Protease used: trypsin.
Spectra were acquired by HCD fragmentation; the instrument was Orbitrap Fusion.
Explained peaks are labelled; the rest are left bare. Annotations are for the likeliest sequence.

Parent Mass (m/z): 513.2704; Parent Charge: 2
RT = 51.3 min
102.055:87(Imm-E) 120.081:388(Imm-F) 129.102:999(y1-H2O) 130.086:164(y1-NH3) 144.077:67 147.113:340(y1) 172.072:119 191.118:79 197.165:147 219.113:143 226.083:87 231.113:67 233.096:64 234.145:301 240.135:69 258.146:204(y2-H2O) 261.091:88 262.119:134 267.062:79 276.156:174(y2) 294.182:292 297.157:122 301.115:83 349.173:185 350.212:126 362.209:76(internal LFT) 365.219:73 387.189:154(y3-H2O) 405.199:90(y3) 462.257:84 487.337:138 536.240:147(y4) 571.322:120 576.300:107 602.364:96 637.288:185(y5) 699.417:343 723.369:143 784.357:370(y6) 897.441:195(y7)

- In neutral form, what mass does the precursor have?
  1024.526 Da, the result of (m/z minus 1.00728) times 2.

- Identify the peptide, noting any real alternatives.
  KLFTMEEK (high, 99%)
Another precursor seems to contribute: NGEFNIDSK/2 at m/z 512.24, with 172.072: b2 | 234.145: y2 | 301.115: b3 | 349.173: y3 | 462.257: y4 | 576.300: y5 | 723.369: y6